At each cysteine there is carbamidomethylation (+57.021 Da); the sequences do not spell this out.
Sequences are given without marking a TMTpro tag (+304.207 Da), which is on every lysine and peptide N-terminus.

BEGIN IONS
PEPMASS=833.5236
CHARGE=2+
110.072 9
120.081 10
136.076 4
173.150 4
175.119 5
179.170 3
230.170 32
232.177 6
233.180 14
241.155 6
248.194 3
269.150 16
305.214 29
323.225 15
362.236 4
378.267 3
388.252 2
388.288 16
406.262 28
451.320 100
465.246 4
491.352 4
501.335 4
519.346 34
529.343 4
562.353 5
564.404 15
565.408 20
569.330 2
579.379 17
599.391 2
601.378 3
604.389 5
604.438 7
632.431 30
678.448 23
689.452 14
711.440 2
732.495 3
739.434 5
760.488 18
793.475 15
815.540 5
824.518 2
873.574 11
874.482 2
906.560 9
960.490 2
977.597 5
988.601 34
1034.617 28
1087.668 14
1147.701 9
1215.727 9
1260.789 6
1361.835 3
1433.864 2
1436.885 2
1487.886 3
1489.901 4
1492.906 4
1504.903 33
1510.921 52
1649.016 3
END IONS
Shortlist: {"TIIQLNEVK": "99%"}
Theoretical neutral mass: 1665.0322 Da
Precursor error: +0.3 ppm
Protein: Fatty acid synthase (FASN, A0A9F2R282)
Species: Python bivittatus
Neutral mass: 1665.033 Da
Stretches of unproven order: N6-V8
Matched peaks:
ion	m/z
cleaved tag	305.214
a1	378.267
b1	406.262
y1	451.320
a2	491.352
b2-H2O	501.335
b2	519.346
a3	604.438
b3	632.431
a4	732.495
b4	760.488
y4	793.475
p-H2O²⁺	824.518
b5	873.574
y5	906.560
y6	1034.617
y7	1147.701
b8	1215.727
y8	1260.789

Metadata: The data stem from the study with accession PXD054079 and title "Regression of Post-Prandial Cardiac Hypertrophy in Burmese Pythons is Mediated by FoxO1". The sample analysed here came from Python bivittatus. Experimental condition: material: heart ventricle tissue; mixed: pooled feeding timepoints (TMT multiplex). Proteins were subjected to digestion with trypsin. The mass spectrometer was Q Exactive HF-X. The software merged each recognised isotope cluster into one peak at charge 1.